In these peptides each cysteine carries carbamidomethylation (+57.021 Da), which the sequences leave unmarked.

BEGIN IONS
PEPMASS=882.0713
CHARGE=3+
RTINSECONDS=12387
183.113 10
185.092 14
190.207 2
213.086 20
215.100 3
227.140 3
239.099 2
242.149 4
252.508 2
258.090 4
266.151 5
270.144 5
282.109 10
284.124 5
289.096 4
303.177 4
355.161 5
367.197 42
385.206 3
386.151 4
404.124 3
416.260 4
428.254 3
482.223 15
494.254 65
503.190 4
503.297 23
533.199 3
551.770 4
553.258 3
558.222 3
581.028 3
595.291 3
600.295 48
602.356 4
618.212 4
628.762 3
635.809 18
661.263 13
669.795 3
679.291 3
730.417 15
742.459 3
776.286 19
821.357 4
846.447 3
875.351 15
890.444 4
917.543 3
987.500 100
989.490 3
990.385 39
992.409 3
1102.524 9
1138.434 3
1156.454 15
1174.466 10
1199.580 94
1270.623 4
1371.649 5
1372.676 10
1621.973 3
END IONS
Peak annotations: 303.177 = y2, 416.260 = y3, 503.297 = y4, 602.356 = y5, 730.417 = y6, 890.444 = y7, 987.500 = y8, 494.254 = y8++, 1102.524 = y9, 551.770 = y9++, 1199.580 = y10, 600.295 = y10++, 1270.623 = y11, 635.809 = y11++, 1371.649 = y12, 215.100 = b2, 533.199 = b5, 661.263 = b6, 776.286 = b7, 875.351 = b8, 990.385 = b9, 1174.466 = b11, 284.124 = b3-H2O, 355.161 = b4-H2O, 1156.454 = b11-H2O, 185.092 = internal-PS, 213.086 = internal-DP, 242.149 = internal-LQ, 258.090 = internal-PC, 270.144 = internal-TAP, 289.096 = internal-CQ, 385.206 = internal-PSVT, 386.151 = internal-PCQ, 404.124 = internal-CQD, 503.190 = internal-CQDV
Best hit: VDSACQDVDPSVTAPDPCQVSLQR
Est. probability: 99%
Mods: only the fixed ones | Elemental formula: C107H174N32O42S2 | Theoretical neutral mass: 2643.1905 Da | Precursor mass error: +0.6 ppm | Matched intensity: 79% | Cleavages seen: 18 of 23 | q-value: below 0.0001 | From protein: VWFD domain-containing protein (TRIADDRAFT_21952, B3RQT5)

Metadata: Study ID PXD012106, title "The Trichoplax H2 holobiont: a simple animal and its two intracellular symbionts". This one is from Trichoplax sp. H2. Experimental condition: material: whole animals. Proteins were digested with trypsin. Instrument used: Q Exactive. Fragmentation used: HCD.